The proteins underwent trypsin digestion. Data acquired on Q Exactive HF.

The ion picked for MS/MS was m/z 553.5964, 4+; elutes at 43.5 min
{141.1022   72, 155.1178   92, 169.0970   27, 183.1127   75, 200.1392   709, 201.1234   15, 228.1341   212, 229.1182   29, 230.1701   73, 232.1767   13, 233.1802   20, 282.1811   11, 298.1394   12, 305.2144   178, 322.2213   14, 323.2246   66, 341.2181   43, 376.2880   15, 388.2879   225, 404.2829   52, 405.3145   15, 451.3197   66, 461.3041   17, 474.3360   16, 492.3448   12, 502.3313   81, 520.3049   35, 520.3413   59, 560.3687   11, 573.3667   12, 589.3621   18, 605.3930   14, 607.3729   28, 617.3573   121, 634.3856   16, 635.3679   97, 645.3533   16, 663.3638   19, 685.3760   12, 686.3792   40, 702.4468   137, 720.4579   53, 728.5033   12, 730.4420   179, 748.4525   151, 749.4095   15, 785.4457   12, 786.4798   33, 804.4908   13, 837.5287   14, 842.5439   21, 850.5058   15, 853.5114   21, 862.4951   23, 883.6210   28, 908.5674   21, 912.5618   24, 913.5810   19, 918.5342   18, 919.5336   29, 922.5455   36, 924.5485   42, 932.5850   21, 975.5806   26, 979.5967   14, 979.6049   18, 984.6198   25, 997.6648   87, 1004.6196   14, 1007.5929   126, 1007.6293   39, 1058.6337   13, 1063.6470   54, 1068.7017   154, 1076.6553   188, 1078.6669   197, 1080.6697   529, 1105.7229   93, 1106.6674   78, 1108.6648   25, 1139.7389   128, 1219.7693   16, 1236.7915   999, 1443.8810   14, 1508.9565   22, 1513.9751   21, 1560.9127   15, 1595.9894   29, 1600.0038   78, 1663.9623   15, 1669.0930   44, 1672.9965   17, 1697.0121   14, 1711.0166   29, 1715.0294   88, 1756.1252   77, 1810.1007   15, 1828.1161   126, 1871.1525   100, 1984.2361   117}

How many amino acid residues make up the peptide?
The peptide has 12 residues.

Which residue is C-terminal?
Lysine, i.e. K.

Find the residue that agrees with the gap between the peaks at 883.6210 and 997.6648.
The distance between the peaks is 114.0438, which fits the residue mass of asparagine (N), 114.0429.

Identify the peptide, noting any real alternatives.
NILDSK(tmtpro)PAANK(tmtpro)K(tmtpro)
Estimated confidence: 99%

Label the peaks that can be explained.
200.14 -> a2 | 228.13 -> b2 | 305.21 -> intact tag | 341.22 -> b3 | 451.32 -> y1 | 617.36 -> int(DSK(tmtpro)-H2O) | 635.37 -> int(DSK(tmtpro)) | 748.45 -> int(LDSK(tmtpro)) | 786.48 -> int(PAANK(tmtpro)) | 883.62 -> y2 | 975.58 -> b6 | 997.66 -> y3 | 1068.70 -> y4 | 1139.74 -> y5 | 1219.77 -> y6-NH3 | 1236.79 -> y6 | 1669.09 -> y7 | 1756.13 -> y8 | 1871.15 -> y9 | 1984.24 -> y10